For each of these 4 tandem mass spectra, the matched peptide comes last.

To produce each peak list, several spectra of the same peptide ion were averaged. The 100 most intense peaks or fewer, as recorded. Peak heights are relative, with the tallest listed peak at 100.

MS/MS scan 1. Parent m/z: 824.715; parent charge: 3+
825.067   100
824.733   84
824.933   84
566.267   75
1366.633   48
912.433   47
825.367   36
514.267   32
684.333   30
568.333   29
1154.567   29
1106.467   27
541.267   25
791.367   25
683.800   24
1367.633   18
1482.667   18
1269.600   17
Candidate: AHDLEPQSLDPDLENDDFFVR, probability 90%
Peak labels: 541.267 -> int. PQSLD, 566.267 -> b5, 568.333 -> y4, 683.800 -> y11 2+, 791.367 -> b7, 824.733 -> prec 3+, 825.067 -> prec 3+ isotope, 912.433 -> y7, 1154.567 -> y9, 1269.600 -> y10, 1366.633 -> y11, 1367.633 -> y11 isotope

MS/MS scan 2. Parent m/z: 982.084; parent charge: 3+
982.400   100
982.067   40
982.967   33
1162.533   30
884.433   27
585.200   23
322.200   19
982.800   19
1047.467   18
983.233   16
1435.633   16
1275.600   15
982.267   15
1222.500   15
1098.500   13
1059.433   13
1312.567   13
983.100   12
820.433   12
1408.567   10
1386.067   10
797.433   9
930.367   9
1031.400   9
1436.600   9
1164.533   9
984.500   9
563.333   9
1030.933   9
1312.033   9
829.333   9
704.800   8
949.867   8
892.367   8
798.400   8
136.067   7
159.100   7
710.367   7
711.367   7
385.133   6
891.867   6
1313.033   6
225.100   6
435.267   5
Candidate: SHC(cam)AEPFTEYWTC(cam)LDYSSM(ox)QLFR, probability 99%
Peak labels: 225.100 -> b2, 322.200 -> y2, 385.133 -> b3, 435.267 -> y3, 563.333 -> y4, 585.200 -> b5, 704.800 -> b11 2+, 710.367 -> y5, 820.433 -> y7-CH4SO, 829.333 -> b7, 884.433 -> y7, 891.867 -> b14 2+, 892.367 -> b14 2+ isotope, 930.367 -> b8, 1030.933 -> b16 2+, 1047.467 -> y8, 1059.433 -> b9, 1162.533 -> y9, 1222.500 -> b10, 1275.600 -> y10, 1312.033 -> b21 2+, 1408.567 -> b11, 1435.633 -> y11

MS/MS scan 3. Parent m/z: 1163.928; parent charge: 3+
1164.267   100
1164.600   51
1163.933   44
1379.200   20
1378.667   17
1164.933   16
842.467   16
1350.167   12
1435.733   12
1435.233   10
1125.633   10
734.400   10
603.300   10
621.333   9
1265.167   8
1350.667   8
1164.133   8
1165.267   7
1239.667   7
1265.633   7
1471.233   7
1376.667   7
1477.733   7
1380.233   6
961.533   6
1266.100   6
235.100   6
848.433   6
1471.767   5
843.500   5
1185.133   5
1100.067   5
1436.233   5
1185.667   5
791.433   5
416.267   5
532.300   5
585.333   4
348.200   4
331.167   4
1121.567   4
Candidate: AYITTALGGLC(cam)GLISSAYSITHNPADSPLEAVAR, probability 90%
Peak labels: 235.100 -> b2, 348.200 -> b3, 416.267 -> y4, 603.300 -> b6-H2O, 621.333 -> b6, 734.400 -> b7, 791.433 -> b8, 842.467 -> y8, 848.433 -> b9, 961.533 -> b10, 1100.067 -> y21 2+, 1121.567 -> b11, 1125.633 -> y11, 1163.933 -> prec 3+, 1164.267 -> prec 3+ isotope, 1164.600 -> prec 3+ 2nd isotope, 1164.933 -> prec 3+ 3rd isotope, 1185.133 -> y23 2+, 1239.667 -> y12, 1265.167 -> y24 2+, 1350.167 -> y26 2+, 1350.667 -> y26 2+ isotope, 1376.667 -> y13, 1378.667 -> y27 2+, 1435.233 -> y28 2+, 1435.733 -> y28 2+ isotope, 1436.233 -> y28 2+ 2nd isotope, 1477.733 -> y14

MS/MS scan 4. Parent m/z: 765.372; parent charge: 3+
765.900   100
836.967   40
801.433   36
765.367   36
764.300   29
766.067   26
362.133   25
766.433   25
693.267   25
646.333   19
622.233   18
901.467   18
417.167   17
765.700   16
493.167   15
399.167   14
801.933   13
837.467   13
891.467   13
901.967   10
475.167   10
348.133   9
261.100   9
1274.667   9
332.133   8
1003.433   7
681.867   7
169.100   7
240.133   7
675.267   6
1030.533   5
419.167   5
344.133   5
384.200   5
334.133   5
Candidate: Q(pyro)YSMEAAPAAPFRPSQGFLSR, probability 90%
Peak labels: 169.100 -> int. AP, 240.133 -> int. AAP, 332.133 -> int. MEA, 334.133 -> a3, 344.133 -> b3-H2O, 362.133 -> b3, 475.167 -> b4-H2O, 493.167 -> b4, 622.233 -> b5, 646.333 -> y11 2+, 675.267 -> b6-H2O, 681.867 -> y12 2+, 693.267 -> b6, 765.367 -> prec 3+, 765.700 -> prec 3+ isotope, 801.433 -> y15 2+, 801.933 -> y15 2+ isotope, 836.967 -> y16 2+, 837.467 -> y16 2+ isotope, 891.467 -> y8, 901.467 -> y17 2+, 901.967 -> y17 2+ isotope, 1003.433 -> b10, 1030.533 -> y9-NH3, 1274.667 -> y11-NH3

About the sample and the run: organism=Rattus norvegicus. Fragmentation used: CID.